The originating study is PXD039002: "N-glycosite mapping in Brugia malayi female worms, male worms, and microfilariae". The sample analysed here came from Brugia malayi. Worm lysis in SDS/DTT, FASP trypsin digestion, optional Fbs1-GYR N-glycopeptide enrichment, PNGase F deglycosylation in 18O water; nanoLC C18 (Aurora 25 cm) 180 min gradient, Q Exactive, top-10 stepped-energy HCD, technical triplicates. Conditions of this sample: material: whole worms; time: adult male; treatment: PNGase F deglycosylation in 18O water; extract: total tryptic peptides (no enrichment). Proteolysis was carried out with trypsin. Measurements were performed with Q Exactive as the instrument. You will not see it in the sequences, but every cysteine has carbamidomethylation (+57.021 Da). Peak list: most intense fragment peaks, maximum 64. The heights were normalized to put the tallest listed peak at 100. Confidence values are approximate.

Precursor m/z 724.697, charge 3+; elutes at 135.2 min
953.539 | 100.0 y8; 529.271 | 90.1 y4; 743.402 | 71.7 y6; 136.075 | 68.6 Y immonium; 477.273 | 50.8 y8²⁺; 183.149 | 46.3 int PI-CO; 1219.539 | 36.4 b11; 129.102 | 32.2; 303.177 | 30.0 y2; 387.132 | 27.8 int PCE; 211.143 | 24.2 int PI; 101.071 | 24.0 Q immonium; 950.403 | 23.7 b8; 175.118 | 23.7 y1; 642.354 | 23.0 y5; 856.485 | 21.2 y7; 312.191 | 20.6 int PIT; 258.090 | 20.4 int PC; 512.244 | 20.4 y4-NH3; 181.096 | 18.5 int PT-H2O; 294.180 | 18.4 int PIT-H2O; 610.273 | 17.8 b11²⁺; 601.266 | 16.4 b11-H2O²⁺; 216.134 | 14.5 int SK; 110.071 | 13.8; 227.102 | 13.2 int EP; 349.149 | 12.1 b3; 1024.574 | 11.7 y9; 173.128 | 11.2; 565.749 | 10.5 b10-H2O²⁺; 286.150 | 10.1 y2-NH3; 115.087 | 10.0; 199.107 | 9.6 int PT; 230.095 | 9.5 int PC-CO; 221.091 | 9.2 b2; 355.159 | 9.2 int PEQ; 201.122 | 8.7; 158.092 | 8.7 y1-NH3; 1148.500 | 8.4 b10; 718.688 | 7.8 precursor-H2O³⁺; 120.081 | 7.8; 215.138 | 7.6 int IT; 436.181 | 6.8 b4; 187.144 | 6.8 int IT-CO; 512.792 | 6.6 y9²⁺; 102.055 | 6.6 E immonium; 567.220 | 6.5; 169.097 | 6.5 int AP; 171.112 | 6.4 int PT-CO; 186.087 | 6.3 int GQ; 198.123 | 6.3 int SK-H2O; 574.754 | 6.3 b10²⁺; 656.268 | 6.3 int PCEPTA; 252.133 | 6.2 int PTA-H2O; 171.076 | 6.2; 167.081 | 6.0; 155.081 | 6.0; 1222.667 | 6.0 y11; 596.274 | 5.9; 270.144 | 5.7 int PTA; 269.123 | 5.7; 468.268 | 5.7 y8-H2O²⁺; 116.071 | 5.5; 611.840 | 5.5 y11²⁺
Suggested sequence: YGQSKPCEPTAPITIPEQR
Estimated probability: 0.99
Modified residues: only the fixed ones
Formula: C94H150N26O31S
Intensity explained: 89%
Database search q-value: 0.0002
Protein match: non-specific serine/threonine protein kinase (bma-unc-22, A0A0K0JSP5)
Organism: Brugia malayi
Measured neutral mass: 2171.069 Da